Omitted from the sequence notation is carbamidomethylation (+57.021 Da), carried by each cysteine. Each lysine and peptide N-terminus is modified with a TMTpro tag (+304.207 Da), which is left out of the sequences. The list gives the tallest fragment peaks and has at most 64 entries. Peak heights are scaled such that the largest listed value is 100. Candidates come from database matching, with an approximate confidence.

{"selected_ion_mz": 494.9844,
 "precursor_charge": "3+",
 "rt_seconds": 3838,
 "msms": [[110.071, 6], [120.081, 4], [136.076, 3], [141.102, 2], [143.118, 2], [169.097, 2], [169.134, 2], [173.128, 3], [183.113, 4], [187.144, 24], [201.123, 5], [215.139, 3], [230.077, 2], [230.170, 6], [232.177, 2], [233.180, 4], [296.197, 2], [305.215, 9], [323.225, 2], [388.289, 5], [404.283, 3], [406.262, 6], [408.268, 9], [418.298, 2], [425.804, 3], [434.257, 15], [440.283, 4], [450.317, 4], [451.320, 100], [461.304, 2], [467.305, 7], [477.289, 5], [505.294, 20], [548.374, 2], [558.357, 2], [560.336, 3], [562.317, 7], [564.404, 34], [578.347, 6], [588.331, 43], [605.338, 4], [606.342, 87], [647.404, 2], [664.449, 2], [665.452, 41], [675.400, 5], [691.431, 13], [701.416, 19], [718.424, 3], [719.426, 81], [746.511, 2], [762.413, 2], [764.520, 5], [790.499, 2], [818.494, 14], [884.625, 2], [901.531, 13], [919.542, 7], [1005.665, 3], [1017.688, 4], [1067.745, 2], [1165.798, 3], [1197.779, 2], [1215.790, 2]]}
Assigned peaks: 451.320 is y1 | 564.404 is y2 | 665.452 is y3 | 764.520 is y4 | 434.257 is b1 | 505.294 is b2 | 606.342 is b3 | 719.426 is b4 | 818.494 is b5 | 919.542 is b6 | 746.511 is y4-H2O | 588.331 is b3-H2O | 701.416 is b4-H2O | 901.531 is b6-H2O | 406.262 is a1 | 578.347 is a3 | 691.431 is a4 | 790.499 is a5 | 173.128 is internal-VT-CO | 183.113 is internal-VT-H2O | 187.144 is internal-TL-CO | 201.123 is internal-VT | 215.139 is internal-TL | 305.215 is whole tag
Candidates, best first:
* EATLVTIK, 0.99
Modifications: only the fixed ones
Molecular formula: C55[13C]14H121N11[15N]4O19
Calculated mass: 1481.9314 Da
Mass error: -0.0 ppm
Intensity explained: 81%
Bond coverage: 7 of 7
Order not shown by the fragments: none

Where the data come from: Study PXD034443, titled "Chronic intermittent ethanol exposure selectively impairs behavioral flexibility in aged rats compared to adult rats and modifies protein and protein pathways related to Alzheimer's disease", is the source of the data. Biological source: Rattus norvegicus. Proteins were cut into peptides with trypsin. Spectra were acquired on Q Exactive HF.